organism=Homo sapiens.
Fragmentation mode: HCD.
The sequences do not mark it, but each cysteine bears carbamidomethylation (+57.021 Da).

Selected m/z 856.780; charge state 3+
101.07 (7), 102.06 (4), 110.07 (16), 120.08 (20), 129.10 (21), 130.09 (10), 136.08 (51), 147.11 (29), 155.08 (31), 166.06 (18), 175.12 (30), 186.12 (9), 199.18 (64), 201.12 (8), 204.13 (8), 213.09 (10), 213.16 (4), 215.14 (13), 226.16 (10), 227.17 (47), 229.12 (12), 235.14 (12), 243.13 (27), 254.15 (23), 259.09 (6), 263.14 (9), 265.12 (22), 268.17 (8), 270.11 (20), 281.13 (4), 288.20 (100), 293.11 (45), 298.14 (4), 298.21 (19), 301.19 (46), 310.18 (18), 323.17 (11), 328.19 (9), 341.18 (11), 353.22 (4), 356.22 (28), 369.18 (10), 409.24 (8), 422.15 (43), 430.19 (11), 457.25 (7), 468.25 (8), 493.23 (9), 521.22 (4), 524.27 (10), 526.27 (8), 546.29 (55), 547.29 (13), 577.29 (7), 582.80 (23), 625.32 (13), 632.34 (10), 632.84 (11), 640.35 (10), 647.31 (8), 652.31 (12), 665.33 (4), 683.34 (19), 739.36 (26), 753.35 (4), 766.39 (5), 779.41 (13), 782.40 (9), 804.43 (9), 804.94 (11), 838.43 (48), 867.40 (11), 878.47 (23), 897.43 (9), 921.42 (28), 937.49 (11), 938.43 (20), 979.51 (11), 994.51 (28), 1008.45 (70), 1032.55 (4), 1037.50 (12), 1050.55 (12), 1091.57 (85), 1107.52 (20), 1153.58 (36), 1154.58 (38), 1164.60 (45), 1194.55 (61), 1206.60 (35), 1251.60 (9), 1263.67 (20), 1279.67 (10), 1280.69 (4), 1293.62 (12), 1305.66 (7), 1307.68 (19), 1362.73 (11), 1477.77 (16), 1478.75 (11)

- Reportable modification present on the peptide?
  No, there is none to report.

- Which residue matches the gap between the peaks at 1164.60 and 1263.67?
  It works out to 99.07, which fits valine (V) (residue mass 99.07).

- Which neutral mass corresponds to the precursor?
  Taking the proton mass 1.00728 off the m/z and then multiplying by 3 gives 2567.318 Da.

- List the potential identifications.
  LLAAEGSHVTANVVDPGVVNTDVYK
P(correct): 99%

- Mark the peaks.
  102.06: Imm-E
110.07: Imm-H
129.10: y1-H2O
130.09: y1-NH3
136.08: Imm-Y
147.11: y1
199.18: a2
227.17: b2
254.15: int PGV
270.11: int DPG
298.21: b3
310.18: y2
353.22: int PGVV
369.18: int VDPG
409.24: y3
430.19: int VNTD
524.27: y4
546.29: y10++
582.80: b12++
625.32: y5
632.34: b13++
632.84: b13++ isotope
739.36: y6
779.41: b8
838.43: y7
878.47: b9
937.49: y8
979.51: b10
994.51: y9
1032.55: b11-H2O
1050.55: b11
1091.57: y10
1164.60: b12
1206.60: y11
1263.67: b13
1305.66: y12
1362.73: b14
1477.77: b15